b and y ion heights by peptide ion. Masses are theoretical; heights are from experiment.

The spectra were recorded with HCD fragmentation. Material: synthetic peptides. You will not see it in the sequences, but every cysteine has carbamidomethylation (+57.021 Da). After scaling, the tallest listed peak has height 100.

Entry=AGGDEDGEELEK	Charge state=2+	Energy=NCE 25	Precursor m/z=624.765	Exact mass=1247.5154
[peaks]
[129.066,31] b2;
[147.113,30] y1;
[186.087,21] b3;
[276.155,37] y2;
[301.114,47] b4;
[389.239,25] y3;
[430.157,24] b5;
[474.711,6] y8²⁺;
[518.282,24] y4;
[532.225,11] y9²⁺;
[545.184,21] b6;
[560.736,31] y10²⁺;
[589.246,42] y11²⁺;
[602.205,2] b7;
[647.325,11] y5;
[704.346,71] y6;
[731.248,6] b8;
[819.373,100] y7;
[860.290,9] b9;
[948.416,50] y8;
[973.375,9] b10;
[1063.443,22] y9;
[1102.417,11] b11;
[1120.464,31] y10;
[1177.485,17] y11

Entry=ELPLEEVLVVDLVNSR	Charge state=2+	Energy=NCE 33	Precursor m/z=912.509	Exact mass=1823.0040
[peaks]
[175.119,15] y1;
[243.134,22] b2;
[262.151,10] y2;
[340.187,85] b3;
[376.194,18] y3;
[453.271,4] b4;
[475.262,15] y4;
[582.313,8] b5;
[588.346,80] y5;
[703.373,47] y6;
[711.356,5] b6;
[791.446,5] y14²⁺;
[802.442,81] y7;
[810.424,11] b7;
[901.510,88] y8;
[923.508,4] b8;
[1014.594,100] y9;
[1022.577,3] b9;
[1113.663,41] y10;
[1242.705,37] y11;
[1371.748,34] y12;
[1484.832,10] y13;
[1581.885,12] y14

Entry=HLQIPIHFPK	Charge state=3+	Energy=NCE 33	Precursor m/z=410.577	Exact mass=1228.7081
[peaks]
[147.113,34] y1;
[244.166,46] y2;
[246.650,2] b4²⁺;
[251.150,77] b2;
[264.650,14] y4²⁺;
[295.176,2] b5²⁺;
[369.719,10] y6²⁺;
[379.209,83] b3;
[391.234,32] y3;
[420.248,20] b7²⁺;
[492.293,100] b4;
[528.293,25] y4;
[589.346,9] b5;
[641.377,11] y5;
[702.430,38] b6;
[738.430,31] y6;
[839.489,3] b7;
[851.514,2] y7

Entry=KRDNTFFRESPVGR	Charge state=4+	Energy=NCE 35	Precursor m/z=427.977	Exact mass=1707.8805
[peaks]
[175.119,18] y1;
[200.619,4] b3²⁺;
[214.634,11] y4²⁺;
[232.140,49] y2;
[285.203,2] b2;
[331.209,31] y3;
[398.872,2] b9³⁺;
[400.230,5] b3;
[400.722,9] y7²⁺;
[427.883,2] b10³⁺;
[428.262,29] y4;
[474.257,100] y8²⁺;
[514.273,5] b4;
[515.294,9] y5;
[527.602,11] y13³⁺;
[547.791,71] y9²⁺;
[597.804,2] b9²⁺;
[598.315,23] y10²⁺;
[641.320,6] b10²⁺;
[644.336,11] y6;
[655.336,9] y11²⁺;
[712.849,2] y12²⁺

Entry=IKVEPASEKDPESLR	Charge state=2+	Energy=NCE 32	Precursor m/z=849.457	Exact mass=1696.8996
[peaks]
[175.119,6] y1;
[242.186,19] b2;
[341.255,14] b3;
[375.235,11] y3;
[470.297,15] b4;
[530.767,2] y9²⁺;
[566.286,2] y10²⁺;
[601.330,100] y5;
[614.812,37] y11²⁺;
[679.333,12] y12²⁺;
[716.357,6] y6;
[728.868,14] y13²⁺;
[792.915,9] y14²⁺;
[844.452,7] y7;
[973.495,4] y8;
[1060.527,11] y9;
[1097.584,19] b10;
[1131.564,5] y10;
[1228.617,76] y11;
[1357.659,19] y12;
[1456.728,13] y13

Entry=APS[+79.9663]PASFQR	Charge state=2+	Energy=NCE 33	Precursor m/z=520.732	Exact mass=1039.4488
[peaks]
[169.097,20] b2;
[175.119,16] y1;
[303.178,5] y2;
[336.096,21] b3;
[353.188,41] y6²⁺;
[433.148,2] b4;
[450.246,13] y3;
[485.213,38] y8²⁺;
[504.185,1] b5;
[537.278,74] y4;
[608.315,35] y5;
[705.368,100] y6;
[872.366,9] y7

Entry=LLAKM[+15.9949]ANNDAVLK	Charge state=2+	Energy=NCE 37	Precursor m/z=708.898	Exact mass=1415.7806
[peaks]
[147.113,81] y1;
[227.175,97] b2;
[260.197,100] y2;
[298.213,16] b3;
[359.265,23] y3;
[426.307,4] b4;
[430.302,38] y4;
[494.250,34] b9²⁺;
[529.769,4] b10²⁺;
[545.329,9] y5;
[560.295,17] y10²⁺;
[573.343,8] b5;
[595.814,13] y11²⁺;
[644.380,3] b6;
[659.372,12] y6;
[758.423,3] b7;
[773.415,25] y7;
[844.452,52] y8;
[987.493,5] b9;
[991.488,42] y9;
[1058.530,19] b10;
[1119.583,4] y10;
[1157.598,3] b11;
[1190.620,10] y11

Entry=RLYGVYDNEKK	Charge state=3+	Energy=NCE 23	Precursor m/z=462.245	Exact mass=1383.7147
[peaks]
[138.108,2] y2²⁺;
[147.113,8] y1;
[245.642,2] b4²⁺;
[259.650,13] y4²⁺;
[270.192,4] b2;
[275.208,19] y2;
[295.176,2] b5²⁺;
[317.164,8] y5²⁺;
[376.708,1] b6²⁺;
[398.695,61] y6²⁺;
[404.250,3] y3;
[433.256,6] b3;
[448.230,5] y7²⁺;
[476.740,3] y8²⁺;
[490.277,93] b4;
[518.293,16] y4;
[555.764,6] b9²⁺;
[589.346,100] b5;
[619.812,1] b10²⁺;
[633.320,44] y5;
[752.409,7] b6;
[796.384,45] y6;
[867.436,7] b7;
[981.479,2] b8;
[1110.521,3] b9

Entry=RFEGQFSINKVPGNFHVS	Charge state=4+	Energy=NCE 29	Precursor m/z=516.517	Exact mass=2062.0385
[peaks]
[106.050,3] y1;
[205.118,3] y2;
[245.624,1] b4²⁺;
[304.177,9] b2;
[309.653,6] b5²⁺;
[342.177,8] y3;
[379.185,24] y7²⁺;
[383.188,2] b6²⁺;
[404.556,2] y11³⁺;
[426.704,4] b7²⁺;
[433.219,22] b3;
[482.589,2] y13³⁺;
[489.246,6] y4;
[490.241,31] b4;
[492.767,4] y9²⁺;
[549.788,26] y10²⁺;
[604.315,3] b10²⁺;
[606.330,21] y11²⁺;
[618.299,97] b5;
[620.316,3] b16³⁺;
[636.320,2] y17³⁺;
[649.846,39] y12²⁺;
[653.849,12] b11²⁺;
[660.310,8] y6;
[723.380,19] y13²⁺;
[757.363,100] y7;
[765.368,18] b6;
[852.400,9] b7;
[856.431,14] y8;
[965.484,5] b8;
[984.526,3] y9;
[1079.527,4] b9;
[1098.569,2] y10

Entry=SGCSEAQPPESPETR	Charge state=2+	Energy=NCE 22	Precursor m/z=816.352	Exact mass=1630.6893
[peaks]
[305.091,4] b3;
[502.262,5] y4;
[521.166,5] b5;
[589.294,4] y5;
[592.203,6] b6;
[720.262,41] b7;
[815.389,6] y7;
[817.315,3] b8;
[912.442,100] y8;
[1040.501,7] y9;
[1043.410,2] b10;
[1111.538,7] y10;
[1130.442,3] b11;
[1240.580,1] y11;
[1327.612,1] y12

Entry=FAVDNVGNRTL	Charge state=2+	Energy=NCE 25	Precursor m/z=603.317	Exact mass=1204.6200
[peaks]
[132.102,1] y1;
[219.113,59] b2;
[233.150,7] y2;
[318.181,13] b3;
[389.251,5] y3;
[433.208,11] b4;
[487.246,4] b9²⁺;
[494.265,21] y9²⁺;
[503.294,9] y4;
[529.783,3] y10²⁺;
[537.770,11] b10²⁺;
[547.251,11] b5;
[560.315,100] y5;
[646.320,13] b6;
[659.383,21] y6;
[773.426,29] y7;
[888.453,67] y8;
[973.485,6] b9;
[987.522,43] y9;
[1058.559,9] y10

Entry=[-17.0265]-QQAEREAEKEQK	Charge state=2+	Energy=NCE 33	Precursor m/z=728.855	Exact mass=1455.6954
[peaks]
[147.113,19] y1;
[240.098,17] b2;
[275.171,53] y2;
[311.135,12] b3;
[404.214,25] y3;
[440.178,3] b4;
[509.270,12] y8²⁺;
[532.309,25] y4;
[591.773,54] b10²⁺;
[596.279,12] b5;
[609.310,4] y10²⁺;
[655.802,72] b11²⁺;
[661.352,6] y5;
[725.321,16] b6;
[732.389,8] y6;
[796.358,24] b7;
[861.431,4] y7;
[925.401,100] b8;
[1017.532,3] y8;
[1053.496,75] b9;
[1182.539,81] b10;
[1310.597,14] b11

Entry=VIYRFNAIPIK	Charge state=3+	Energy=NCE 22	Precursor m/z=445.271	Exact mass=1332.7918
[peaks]
[147.113,2] y1;
[213.160,8] b2;
[357.250,7] y3;
[479.795,1] y8²⁺;
[561.327,100] y9²⁺;
[617.869,27] y10²⁺;
[864.473,2] b7

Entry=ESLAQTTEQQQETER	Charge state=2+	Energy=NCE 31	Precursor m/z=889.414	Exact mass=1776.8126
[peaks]
[175.119,15] y1;
[217.082,17] b2;
[304.162,9] y2;
[330.166,28] b3;
[401.203,16] b4;
[405.209,24] y3;
[524.239,2] y8²⁺;
[529.262,5] b5;
[534.252,21] y4;
[625.286,2] y10²⁺;
[630.309,3] b6;
[662.310,29] y5;
[689.316,3] y11²⁺;
[790.369,31] y6;
[918.428,42] y7;
[1047.470,44] y8;
[1148.518,70] y9;
[1249.566,100] y10;
[1377.624,40] y11;
[1448.661,21] y12;
[1561.745,1] y13